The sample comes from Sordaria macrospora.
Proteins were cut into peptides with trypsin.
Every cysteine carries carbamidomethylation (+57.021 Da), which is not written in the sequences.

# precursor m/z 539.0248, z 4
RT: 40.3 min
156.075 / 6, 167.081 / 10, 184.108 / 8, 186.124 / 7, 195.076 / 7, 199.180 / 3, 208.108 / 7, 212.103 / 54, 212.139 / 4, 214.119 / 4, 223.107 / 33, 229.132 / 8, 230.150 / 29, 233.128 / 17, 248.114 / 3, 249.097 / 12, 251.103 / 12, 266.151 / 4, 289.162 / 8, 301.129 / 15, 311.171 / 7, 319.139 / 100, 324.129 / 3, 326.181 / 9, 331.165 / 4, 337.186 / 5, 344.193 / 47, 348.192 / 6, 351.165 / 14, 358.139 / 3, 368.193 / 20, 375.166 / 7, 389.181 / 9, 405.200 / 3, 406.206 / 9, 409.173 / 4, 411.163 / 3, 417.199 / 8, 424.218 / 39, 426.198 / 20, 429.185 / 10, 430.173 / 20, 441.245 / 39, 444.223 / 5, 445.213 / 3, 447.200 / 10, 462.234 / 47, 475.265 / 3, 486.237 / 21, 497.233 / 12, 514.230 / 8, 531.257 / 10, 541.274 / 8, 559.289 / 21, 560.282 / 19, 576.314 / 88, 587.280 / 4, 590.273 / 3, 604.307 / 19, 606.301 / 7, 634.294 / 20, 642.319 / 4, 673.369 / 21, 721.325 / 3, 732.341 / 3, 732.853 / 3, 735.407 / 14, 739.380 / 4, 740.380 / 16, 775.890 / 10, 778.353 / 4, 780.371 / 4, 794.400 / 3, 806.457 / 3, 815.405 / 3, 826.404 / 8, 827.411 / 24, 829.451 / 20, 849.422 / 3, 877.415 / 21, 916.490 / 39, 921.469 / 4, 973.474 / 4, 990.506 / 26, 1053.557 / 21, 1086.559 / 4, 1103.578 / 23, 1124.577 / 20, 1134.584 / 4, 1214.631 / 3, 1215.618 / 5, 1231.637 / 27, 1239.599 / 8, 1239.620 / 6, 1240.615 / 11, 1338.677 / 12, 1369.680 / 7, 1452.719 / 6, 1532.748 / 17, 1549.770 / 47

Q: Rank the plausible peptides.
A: TKNPYPNVDAHSGVLLQHY (0.99)

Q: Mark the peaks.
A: 319.139 y(2), 576.314 a(5), 1549.770 y(14), 344.193 b(3), 424.218 b(4)-NH3, 441.245 b(4), 916.490 y(8), 230.150 b(2), 673.369 y(5), 1053.557 y(9), 1124.577 y(10), 426.198 int PNVD, 829.451 y(7), 634.294 int PNVDAH, 430.173 y(3)-NH3, 560.282 y(4), 604.307 b(5), 1532.748 y(14)-NH3, 301.129 y(2)-H2O, 1338.677 y(12), 497.233 int PNVDA, 429.185 y(3)-H2O, 447.200 y(3), 326.181 b(3)-H2O, 311.171 int PNV, 375.166 int NPY, 1452.719 y(13), 1239.620 y(11), 337.186 y(5)++, 212.139 b(2)-H2O, 587.280 b(5)-NH3, 324.129 int DAH, 732.341 b(14)-NH3++, 815.405 b(7), 411.163 int DAHS

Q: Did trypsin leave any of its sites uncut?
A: 1, namely after K2.

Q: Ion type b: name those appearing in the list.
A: b2, b3, b4, b5 and b7.

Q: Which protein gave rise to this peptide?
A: Citrate synthase (SMACR_02401, A0A8S8ZFM5), residues 399 to 417.

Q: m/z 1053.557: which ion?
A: m/z 1053.557: y(9), the last 9 residues (HSGVLLQHY), charge 1+.